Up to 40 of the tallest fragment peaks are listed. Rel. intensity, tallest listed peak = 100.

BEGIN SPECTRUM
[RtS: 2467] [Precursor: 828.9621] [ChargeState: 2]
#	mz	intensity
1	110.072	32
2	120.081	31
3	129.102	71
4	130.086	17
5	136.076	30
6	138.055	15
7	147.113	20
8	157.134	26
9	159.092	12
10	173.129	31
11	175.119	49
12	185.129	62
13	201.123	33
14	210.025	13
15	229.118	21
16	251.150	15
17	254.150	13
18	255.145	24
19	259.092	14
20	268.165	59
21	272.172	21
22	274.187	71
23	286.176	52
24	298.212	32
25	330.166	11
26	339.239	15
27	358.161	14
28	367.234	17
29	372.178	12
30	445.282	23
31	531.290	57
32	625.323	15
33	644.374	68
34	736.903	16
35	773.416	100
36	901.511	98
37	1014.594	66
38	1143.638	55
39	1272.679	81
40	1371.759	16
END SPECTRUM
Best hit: LATVEELKEIGAEVR
Confidence in the match: 99%
Elemental formula: C72H125N19O25
Intensity explained: 73%
Protein: Pyruvate dehydrogenase E1 component subunit alpha, testis-specific form, mitochondrial (PDHA2, P29803)
Species: Homo sapiens
Precursor neutral mass: 1655.910 Da
Residues whose order the peaks leave open: L1-A2, G11-E13
Fragment matches:
y1 +R 175.119
y2 +V 274.187
y5 +GAE 531.290
y6 +I 644.374
y7 +E 773.416
y8 +K 901.511
y9 +L 1014.594
y10 +E 1143.638
y11 +E 1272.679
y12 +V 1371.759
y13++ +T 736.903
b2 +LA 185.129
b3 +T 286.176
b3-H2O 268.165
b4-H2O 367.234
b6-H2O 625.323
a2 157.134
int(TV-CO) 173.129
int(TV) 201.123
int(VE) 229.118
int(EE) 259.092
int(TVE) 330.166
int(VEE) 358.161
int(EEL) 372.178

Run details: In terms of species, the sample is from Homo sapiens. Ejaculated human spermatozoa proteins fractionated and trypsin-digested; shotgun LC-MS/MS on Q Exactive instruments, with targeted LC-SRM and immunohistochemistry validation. Digestion enzyme: trypsin. The spectra were recorded with HCD fragmentation.